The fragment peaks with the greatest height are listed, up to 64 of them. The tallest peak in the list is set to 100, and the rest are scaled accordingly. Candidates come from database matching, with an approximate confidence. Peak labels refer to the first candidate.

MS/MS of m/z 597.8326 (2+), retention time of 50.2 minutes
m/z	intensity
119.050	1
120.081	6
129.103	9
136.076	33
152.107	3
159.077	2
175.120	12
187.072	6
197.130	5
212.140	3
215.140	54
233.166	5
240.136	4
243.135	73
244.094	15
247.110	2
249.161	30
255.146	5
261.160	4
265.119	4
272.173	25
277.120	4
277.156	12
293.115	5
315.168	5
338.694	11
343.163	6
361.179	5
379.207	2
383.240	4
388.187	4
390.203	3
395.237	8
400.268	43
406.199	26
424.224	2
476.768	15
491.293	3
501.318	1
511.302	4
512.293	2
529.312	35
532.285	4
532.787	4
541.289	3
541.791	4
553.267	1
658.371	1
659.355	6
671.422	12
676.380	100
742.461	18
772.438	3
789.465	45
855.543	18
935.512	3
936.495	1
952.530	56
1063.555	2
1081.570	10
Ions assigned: 175.120 is y(1) +R, 272.173 is y(2) +P, 400.268 is y(3) +K, 529.312 is y(4) +E, 676.380 is y(5) +F, 338.694 is y(5)(2+), 789.465 is y(6) +L, 395.237 is y(6)(2+), 952.530 is y(7) +Y, 476.768 is y(7)(2+), 1081.570 is y(8) +E, 541.289 is y(8)(2+), 243.135 is b(2) +LE, 406.199 is b(3) +Y, 255.146 is y(2)-17, 383.240 is y(3)-17, 511.302 is y(4)-18, 658.371 is y(5)-18, 659.355 is y(5)-17, 772.438 is y(6)-17, 1063.555 is y(8)-18, 532.285 is y(8)-18(2+), 388.187 is b(3)-18, 215.140 is a(2), 233.166 is int(LF-28), 249.161 is int(YL-28), 261.160 is int(LF), 265.119 is int(EY-28), 277.120 is int(FE), 277.156 is int(YL), 293.115 is int(EY), 390.203 is int(LFE), 424.224 is int(YLF), 553.267 is int(EYLF), 120.081 is imm. F, 136.076 is imm. Y, 532.787 is y(8)-18(2+) M+1
Peptide matches: {"LEYLFEKPR": "99%"}
Mods: none
Theoretical neutral mass: 1193.6445 Da
Error: +5.2 ppm
Neutral mass: 1193.651 Da
Order not fixed by the main ion series: none

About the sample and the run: Material from Homo sapiens was analysed. Fragmentation was carried out by HCD.